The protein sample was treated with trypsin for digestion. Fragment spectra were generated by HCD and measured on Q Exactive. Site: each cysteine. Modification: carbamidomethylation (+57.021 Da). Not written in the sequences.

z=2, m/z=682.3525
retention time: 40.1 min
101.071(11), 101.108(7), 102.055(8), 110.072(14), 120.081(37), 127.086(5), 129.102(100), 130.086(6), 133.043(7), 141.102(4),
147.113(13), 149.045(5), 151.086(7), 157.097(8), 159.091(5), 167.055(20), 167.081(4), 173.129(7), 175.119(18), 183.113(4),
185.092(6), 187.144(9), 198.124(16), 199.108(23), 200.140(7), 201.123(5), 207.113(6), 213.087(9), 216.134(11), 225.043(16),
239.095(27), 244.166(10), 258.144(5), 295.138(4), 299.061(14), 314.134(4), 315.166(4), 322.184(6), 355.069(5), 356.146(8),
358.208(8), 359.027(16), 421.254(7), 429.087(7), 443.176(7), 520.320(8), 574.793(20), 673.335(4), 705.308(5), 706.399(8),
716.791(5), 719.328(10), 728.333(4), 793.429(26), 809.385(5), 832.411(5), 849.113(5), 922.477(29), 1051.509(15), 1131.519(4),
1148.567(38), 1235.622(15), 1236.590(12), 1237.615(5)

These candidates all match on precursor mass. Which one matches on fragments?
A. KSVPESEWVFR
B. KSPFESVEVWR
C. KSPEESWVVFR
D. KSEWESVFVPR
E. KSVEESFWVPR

The answer is C, KSPEESWVVFR. Matched b and y ions per candidate: 7 for A, 6 for B, 12 for C, 5 for D and 5 for E.

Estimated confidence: near certain, 99%
Matched peaks:
a1 101.108
imm E 102.055
imm F 120.081
imm W 159.091
y1 175.119
b2-H2O 198.124
b2-NH3 199.108
b2 216.134
internal-SPE 314.134
y2 322.184
internal-PEE 356.146
y3 421.254
internal-SPEE 443.176
y4 520.320
y9++ 574.793
y5 706.399
y6 793.429
y7 922.477
y8 1051.509
y9 1148.567
y10 1235.622